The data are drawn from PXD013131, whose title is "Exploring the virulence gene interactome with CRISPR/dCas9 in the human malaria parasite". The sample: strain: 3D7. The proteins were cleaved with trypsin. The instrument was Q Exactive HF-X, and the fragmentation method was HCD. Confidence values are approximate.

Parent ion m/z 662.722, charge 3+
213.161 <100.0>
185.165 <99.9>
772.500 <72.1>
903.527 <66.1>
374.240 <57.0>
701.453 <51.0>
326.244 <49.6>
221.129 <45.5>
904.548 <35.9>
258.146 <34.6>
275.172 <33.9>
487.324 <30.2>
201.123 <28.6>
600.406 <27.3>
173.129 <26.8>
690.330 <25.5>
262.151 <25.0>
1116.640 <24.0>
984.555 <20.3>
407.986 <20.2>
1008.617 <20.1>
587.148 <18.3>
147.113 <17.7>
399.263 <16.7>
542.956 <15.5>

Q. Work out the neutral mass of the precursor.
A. 1985.144 Da; that is (m/z − 1.00728) times 3.

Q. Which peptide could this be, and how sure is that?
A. IVLVGSGMIGGVMATLIVQK, very high

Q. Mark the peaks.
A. y1 147.113; y2 275.172; y3 374.240; y4 487.324; y5 600.406; y6 701.453; y7 772.500; y8 903.527; y11 1116.640; b2 213.161; b3 326.244; b11 984.555; y2-17 258.146; a2 185.165; ATLI internal 399.263

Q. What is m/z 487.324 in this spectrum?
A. That peak, m/z 487.324, is y4: the last 4 residues (IVQK), charge 1+.

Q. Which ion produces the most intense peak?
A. The ion observed at m/z 213.161 is b2. It represents the first 2 residues (IV), charge 1+.